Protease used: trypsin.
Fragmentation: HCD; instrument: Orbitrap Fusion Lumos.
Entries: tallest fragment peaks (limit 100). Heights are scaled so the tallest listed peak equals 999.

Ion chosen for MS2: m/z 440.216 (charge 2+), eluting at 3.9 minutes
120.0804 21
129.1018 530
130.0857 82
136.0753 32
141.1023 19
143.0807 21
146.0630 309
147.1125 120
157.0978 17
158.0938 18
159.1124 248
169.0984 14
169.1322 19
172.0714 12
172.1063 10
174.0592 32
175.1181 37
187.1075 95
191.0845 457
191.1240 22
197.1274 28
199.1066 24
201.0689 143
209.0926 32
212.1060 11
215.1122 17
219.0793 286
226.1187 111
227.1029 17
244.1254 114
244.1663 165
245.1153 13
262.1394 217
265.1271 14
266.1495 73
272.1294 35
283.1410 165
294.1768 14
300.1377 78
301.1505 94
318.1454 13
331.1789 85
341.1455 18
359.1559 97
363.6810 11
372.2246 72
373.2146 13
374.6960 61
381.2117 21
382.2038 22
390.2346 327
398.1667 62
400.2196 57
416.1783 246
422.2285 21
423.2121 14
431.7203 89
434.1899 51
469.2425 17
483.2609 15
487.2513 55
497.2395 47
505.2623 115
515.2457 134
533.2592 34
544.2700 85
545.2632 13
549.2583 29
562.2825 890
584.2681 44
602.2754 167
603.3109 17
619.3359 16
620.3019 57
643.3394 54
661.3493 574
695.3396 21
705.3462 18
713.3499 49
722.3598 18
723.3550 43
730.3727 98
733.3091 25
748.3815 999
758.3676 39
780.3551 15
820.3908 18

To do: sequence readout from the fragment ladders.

A neutral mass of 878.417 Da follows from the precursor at m/z 440.216 with charge 2+.

Reading from the C-terminal end, the y series starts at water plus a proton (19.018):
y1 147.1125: +128.0947 = K
y2 262.1394: +115.0269 = D
y3 390.2346: +128.0952 = K
y4 505.2623: +115.0277 = D
y5 562.2825: +57.0202 = G
y6 661.3493: +99.0668 = V
y7 748.3815: +87.0322 = S
Delta mass, final y ion to intact peptide (MH+): 131.04 = M

b ladder (N-terminus first), start = proton (1.007):
b2 219.0793: +218.0720 = a gap that could be A + M(+15.99), or M + S
b3 318.1454: +99.0661 = V

The peptide in the match is MSVGDKDK, at 878.417 Da by calculation.

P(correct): 99%
Peak labels:
| m/z | ion |
|---|---|
| 129.10 | y1-18 |
| 130.09 | y1-17 |
| 147.11 | y1 |
| 157.10 | int VG |
| 159.11 | int SV-28 |
| 169.10 | int SV-18 |
| 187.11 | int SV |
| 191.08 | a2 |
| 201.07 | b2-18 |
| 219.08 | b2 |
| 244.13 | y2-18 |
| 245.12 | y2-17 |
| 262.14 | y2 |
| 300.14 | b3-18 |
| 301.15 | int GDK |
| 318.15 | b3 |
| 331.18 | y6^2 |
| 359.16 | int DKD |
| 372.22 | y3-18 |
| 374.70 | y7^2 |
| 390.23 | y3 |
| 400.22 | int VGDK |
| 416.18 | int GDKD |
| 487.25 | y4-18 |
| 505.26 | y4 |
| 544.27 | y5-18 |
| 562.28 | y5 |
| 643.34 | y6-18 |
| 661.35 | y6 |
| 730.37 | y7-18 |
| 748.38 | y7 |